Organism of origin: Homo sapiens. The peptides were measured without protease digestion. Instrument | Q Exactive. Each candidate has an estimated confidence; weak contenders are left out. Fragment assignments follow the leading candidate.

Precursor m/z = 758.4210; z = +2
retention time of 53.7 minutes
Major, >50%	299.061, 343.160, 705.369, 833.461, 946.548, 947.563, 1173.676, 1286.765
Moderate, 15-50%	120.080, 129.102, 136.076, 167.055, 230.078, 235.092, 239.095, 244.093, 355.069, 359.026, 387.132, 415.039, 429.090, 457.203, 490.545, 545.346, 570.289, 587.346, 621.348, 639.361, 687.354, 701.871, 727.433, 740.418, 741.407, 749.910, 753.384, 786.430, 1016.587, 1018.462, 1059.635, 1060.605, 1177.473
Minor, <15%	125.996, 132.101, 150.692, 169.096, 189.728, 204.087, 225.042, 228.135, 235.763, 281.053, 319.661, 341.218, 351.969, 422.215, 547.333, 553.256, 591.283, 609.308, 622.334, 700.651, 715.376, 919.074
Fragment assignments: 228.135 is IN internal; 230.078 is b_2; 341.218 is INI internal; 343.160 is b_3; 457.203 is b_4; 545.346 is y_5; 553.256 is b_5-NH3; 570.289 is b_5; 587.346 is y_11^2; 687.354 is y_7-H2O; 705.369 is y_7; 749.910 is precursor-NH3^2; 833.461 is y_8; 946.548 is y_9; 1059.635 is y_10; 1173.676 is y_11; 1286.765 is y_12
Top hit: NDINILKCGSIRLG (confidence 0.99)
Modified residues: none; Elemental formula: C64H114N20O20S; Error: +2.3 ppm; Explained intensity: 44%; Cleavages seen: 7 of 13; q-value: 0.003; Organism: Homo sapiens; Order not shown by the fragments: N1-D2, C8-G9, S10-G14